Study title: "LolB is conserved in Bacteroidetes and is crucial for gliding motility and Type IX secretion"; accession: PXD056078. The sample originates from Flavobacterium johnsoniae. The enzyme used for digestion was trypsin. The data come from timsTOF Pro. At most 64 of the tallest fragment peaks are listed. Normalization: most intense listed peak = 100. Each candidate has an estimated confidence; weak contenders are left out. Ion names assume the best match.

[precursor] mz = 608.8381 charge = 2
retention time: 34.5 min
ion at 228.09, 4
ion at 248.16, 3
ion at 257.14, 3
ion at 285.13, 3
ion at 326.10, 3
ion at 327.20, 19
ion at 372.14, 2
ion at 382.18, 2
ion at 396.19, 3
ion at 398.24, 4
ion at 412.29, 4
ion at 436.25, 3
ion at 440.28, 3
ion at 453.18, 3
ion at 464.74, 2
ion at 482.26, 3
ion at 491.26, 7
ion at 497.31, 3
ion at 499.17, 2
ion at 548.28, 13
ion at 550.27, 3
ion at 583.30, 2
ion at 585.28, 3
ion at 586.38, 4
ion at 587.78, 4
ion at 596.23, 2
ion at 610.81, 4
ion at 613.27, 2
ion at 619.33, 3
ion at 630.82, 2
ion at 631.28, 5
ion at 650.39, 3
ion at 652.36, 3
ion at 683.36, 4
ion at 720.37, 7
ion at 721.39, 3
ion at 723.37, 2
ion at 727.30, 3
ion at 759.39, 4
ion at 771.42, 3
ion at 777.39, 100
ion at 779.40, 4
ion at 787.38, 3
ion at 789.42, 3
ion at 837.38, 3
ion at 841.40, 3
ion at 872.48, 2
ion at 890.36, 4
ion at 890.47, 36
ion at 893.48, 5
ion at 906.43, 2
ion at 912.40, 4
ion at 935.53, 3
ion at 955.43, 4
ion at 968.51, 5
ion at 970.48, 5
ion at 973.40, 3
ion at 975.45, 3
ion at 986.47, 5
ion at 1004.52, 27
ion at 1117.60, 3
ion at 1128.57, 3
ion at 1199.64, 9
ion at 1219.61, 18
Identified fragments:
y2 248.16
b3 327.20
internal-LNIG 398.24
b4 440.28
y4 491.26
b5 497.31
y5 548.28
y6 619.33
b7-17 652.36
y7 720.37
y8-18 759.39
y8 777.39
y9 890.47
y10 1004.52
y11 1117.60
Candidate sequences:
* VLNIGTAGGWTK [0.99]
Mods: none; Chemical formula: C55H89N15O16; Calculated mass: 1215.6612 Da; Explained intensity: 57%; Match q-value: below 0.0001; Precursor neutral mass: 1215.662 Da; Residues whose order the peaks leave open: G9-W10, T11-K12